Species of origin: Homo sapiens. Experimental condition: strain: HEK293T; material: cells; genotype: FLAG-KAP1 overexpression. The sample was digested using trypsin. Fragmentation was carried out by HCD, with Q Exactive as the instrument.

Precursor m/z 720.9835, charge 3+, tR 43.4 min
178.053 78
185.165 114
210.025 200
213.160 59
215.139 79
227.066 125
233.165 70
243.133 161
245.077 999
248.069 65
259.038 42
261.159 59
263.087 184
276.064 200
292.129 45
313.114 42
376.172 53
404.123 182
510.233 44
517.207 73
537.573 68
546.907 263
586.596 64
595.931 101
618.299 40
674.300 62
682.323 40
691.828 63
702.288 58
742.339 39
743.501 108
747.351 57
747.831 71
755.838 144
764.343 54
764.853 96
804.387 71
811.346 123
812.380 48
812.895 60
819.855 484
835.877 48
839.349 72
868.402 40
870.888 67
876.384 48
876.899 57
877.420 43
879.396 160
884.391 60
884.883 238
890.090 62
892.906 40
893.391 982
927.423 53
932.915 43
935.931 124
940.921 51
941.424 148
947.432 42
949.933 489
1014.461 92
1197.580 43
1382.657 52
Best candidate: DC[Carbamidomethyl]QLNAHKDHQYQFLED
ID confidence: 99%
PTMs: carbamidomethylation on C2 | Elemental formula: C92H133N27O32S | Error: -2.0 ppm | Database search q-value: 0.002 | Source protein: Transcription intermediary factor 1-beta (TRIM28, Q13263) | Residues: 231-247 | Species: Homo sapiens | Observed mass: 2159.929 Da | Specificity: one end was not made by the enzyme | Order not fixed by the main ion series: D1-C2, N5-A6, K8-Q11, Y12-Q13
Fragment annotation:
263.087,y2
376.172,y3
276.064,b2
404.123,b3
517.207,b4
702.288,b6
839.349,b7
674.300,b11 2+
819.855,b13 2+
893.391,b14 2+
949.933,b15 2+
1014.461,b16 2+
245.077,y2-H2O
811.346,b13-NH3 2+
884.391,b14-H2O 2+
884.883,b14-NH3 2+
940.921,b15-H2O 2+
941.424,b15-NH3 2+
248.069,a2
215.139,internal LE-CO
233.165,internal FL-CO
243.133,internal LE
261.159,internal FL
292.129,internal QY